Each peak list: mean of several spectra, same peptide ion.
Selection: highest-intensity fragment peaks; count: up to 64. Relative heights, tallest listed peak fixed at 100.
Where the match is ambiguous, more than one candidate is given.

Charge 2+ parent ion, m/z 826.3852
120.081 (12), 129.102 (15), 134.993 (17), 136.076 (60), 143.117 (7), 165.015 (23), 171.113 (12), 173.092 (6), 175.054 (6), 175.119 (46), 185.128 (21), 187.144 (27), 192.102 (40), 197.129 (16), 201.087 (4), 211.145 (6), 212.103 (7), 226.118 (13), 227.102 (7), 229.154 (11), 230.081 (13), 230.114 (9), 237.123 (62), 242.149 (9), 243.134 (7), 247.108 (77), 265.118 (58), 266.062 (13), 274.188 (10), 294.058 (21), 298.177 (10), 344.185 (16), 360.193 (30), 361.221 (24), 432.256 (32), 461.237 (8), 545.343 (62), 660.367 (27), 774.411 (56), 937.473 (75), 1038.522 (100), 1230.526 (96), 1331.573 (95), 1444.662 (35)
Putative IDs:
  YTLTC(diox)TYNDLASVR	confident, 99%
Molecular formula: C70H110N18O26S; Calculated monoisotopic mass: 1650.7559 Da; Cleavages seen: 10 of 13; Protein: Glutamate-1-semialdehyde 2,1-aminomutase (hemL, P23893); Residues: 175-188; Organism: Escherichia coli
Annotated peaks: 1038.522 y9, 247.108 b2-H2O, 937.473 y8, 237.123 a2, 545.343 y5, 136.076 Y immonium, 265.118 b2, 774.411 y7, 175.119 y1, 432.256 y4, 360.193 b3-H2O, 660.367 y6, 361.221 y3, 185.128 int LA, 230.081 int ND, 274.188 y2, 461.237 b4-H2O

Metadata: Source organism: Escherichia coli. For these spectra the fragmentation method was HCD.